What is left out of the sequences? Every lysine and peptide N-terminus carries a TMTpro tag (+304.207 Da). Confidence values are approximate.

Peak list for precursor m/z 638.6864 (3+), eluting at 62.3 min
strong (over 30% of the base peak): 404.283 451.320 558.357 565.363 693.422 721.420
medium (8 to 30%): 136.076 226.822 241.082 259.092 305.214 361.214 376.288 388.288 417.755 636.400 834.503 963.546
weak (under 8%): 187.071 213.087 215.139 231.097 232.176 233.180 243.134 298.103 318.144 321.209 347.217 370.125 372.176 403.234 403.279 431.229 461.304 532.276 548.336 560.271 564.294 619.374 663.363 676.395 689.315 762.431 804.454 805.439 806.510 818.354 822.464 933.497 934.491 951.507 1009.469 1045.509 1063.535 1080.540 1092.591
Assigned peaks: y1 (451.320), y2 (565.363), y3 (636.400), y4 (693.422), y4^2+ (347.217), y5 (822.464), y6 (951.507), y7 (1080.540), b1 (404.283), b3 (558.357), b4 (721.420), b5 (834.503), b6 (963.546), b7 (1092.591), y2-NH3 (548.336), y3-NH3 (619.374), y4-NH3 (676.395), y5-H2O (804.454), y5-NH3 (805.439), y6-H2O (933.497), a1 (376.288), a5 (806.510), int(EG) (187.071), int(LE-CO) (215.139), int(EE-CO) (231.097), int(EE-H2O) (241.082), int(LE) (243.134), int(EE) (259.092), int(PGY) (318.144), int(LEE) (372.176), int(PGYL) (431.229), int(PGYLE) (560.271), int(PGYLEE) (689.315), immonium Y (136.076), tag ion (305.214)
Top candidate: VPGYLEEEGANK [99%]
Matched intensity: 86%
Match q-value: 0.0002

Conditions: Cleavage enzyme: trypsin. The mass spectrometer used for acquisition was Orbitrap Fusion Lumos.